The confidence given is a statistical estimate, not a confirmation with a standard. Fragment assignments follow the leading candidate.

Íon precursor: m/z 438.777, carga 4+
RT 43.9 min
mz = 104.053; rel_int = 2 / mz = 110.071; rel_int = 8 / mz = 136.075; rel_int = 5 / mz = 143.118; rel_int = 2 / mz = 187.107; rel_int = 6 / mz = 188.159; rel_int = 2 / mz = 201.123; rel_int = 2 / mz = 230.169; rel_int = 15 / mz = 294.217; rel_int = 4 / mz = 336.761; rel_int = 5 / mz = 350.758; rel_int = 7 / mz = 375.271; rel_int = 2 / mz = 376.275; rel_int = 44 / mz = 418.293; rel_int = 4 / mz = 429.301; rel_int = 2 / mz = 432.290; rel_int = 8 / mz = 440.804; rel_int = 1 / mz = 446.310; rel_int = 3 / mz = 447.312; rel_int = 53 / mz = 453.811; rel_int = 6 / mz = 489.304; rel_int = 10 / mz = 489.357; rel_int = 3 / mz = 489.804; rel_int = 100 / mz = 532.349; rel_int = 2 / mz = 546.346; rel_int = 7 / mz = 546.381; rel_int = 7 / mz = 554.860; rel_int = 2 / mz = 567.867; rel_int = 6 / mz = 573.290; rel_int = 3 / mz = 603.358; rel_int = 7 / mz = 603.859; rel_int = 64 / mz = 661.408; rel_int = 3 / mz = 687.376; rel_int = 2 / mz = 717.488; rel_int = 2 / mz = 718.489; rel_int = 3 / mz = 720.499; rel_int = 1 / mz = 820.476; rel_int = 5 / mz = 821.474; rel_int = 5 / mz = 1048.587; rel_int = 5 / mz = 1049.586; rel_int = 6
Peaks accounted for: 489.804 is b4 2+ | 603.859 is b6 2+ | 447.312 is y2 | 376.275 is y1 | 230.169 is tag ion | 432.290 is b3 2+ | 546.381 is y3 | 350.758 is b2 2+ | 546.346 is b5 2+ | 136.075 is imm(Y) | 294.217 is b1 2+ | 661.408 is y4 | 429.301 is y2-H2O
Proposed peptide: [+229.1629]-K[+229.1629]LYDIDVAK[+229.1629]
Reliability: 0.99
Elemental formula: C73[13C]12H141N14[15N]3O21
Calculated monoisotopic mass: 1751.0802 Da
Cleavages seen: 8 of 8
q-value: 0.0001
Source protein: Large ribosomal subunit protein uL23 (RPL23A, P62750)
Protein positions: 115-123
Taxon: Homo sapiens
Measured neutral mass: 1751.079 Da
Order not shown by the fragments: none

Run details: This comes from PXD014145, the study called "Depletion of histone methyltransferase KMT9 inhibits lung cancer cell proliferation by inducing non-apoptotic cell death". Sample species: Homo sapiens. Cells lysed in RapiGest/HEPES, reduced (DTT), alkylated (iodoacetamide), two-step trypsin digestion, iST desalting, TMT-10plex labelling, high-pH reversed-phase fractionation; nanoLC C18 on Q Exactive Plus, DDA top-10. The sample: strain: A549; material: cells; time: 3 days after transfection; medium: DMEM with 10% fetal calf serum; mixed conditions: siControl and siKMT9alpha knock-down, 4 replicates each. The proteins had been digested by trypsin. Fragmentation technique: HCD.